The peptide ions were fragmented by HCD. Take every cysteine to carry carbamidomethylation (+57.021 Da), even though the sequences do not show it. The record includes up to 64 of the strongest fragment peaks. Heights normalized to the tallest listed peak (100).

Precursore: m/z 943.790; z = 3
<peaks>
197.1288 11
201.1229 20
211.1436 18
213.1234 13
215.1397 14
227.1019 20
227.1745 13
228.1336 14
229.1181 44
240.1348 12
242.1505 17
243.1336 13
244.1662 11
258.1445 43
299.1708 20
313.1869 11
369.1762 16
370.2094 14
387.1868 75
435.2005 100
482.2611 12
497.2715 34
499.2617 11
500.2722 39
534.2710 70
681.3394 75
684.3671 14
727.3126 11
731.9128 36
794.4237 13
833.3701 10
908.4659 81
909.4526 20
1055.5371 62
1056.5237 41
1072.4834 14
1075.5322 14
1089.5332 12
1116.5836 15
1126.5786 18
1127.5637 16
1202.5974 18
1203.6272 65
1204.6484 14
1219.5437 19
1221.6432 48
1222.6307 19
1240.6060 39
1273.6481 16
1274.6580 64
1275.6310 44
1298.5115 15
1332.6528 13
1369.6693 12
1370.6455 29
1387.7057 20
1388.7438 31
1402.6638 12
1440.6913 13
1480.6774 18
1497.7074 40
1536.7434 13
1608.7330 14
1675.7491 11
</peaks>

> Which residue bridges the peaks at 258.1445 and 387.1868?
Delta = 129.0423; match: glutamate (E) (residue mass 129.0426).

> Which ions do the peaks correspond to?
| m/z | ion |
|---|---|
| 435.2005 | y3 |
| 534.2710 | y4 |
| 681.3394 | y5 |
| 794.4237 | y6 |
| 908.4659 | y7 |
| 1055.5371 | y8 |
| 1126.5786 | y9 |
| 1240.6060 | y10 |
| 1369.6693 | y11 |
| 1440.6913 | y12 |
| 1497.7074 | y13 |
| 258.1445 | b3 |
| 387.1868 | b4 |
| 500.2722 | b5 |
| 1072.4834 | b10 |
| 1219.5437 | b11 |
| 1332.6528 | b12 |
| 1480.6774 | y13-17 |
| 240.1348 | b3-18 |
| 369.1762 | b4-18 |
| 482.2611 | b5-18 |
| 201.1229 | internal VE-28 |
| 215.1397 | internal EI-28 |
| 227.1745 | internal IL |
| 228.1336 | internal NL |
| 229.1181 | internal VE |
| 242.1505 | internal LGA |
| 243.1336 | internal EI |

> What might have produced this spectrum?
- SAVEILDDDNFLGAENAFNLFVCQK (99%)

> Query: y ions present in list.
y3, y4, y5, y6, y7, y8, y9, y10, y11, y12 and y13.

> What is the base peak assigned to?
At m/z 435.2005 the ion is y3, which denotes the last 3 residues (CQK), charge 1+.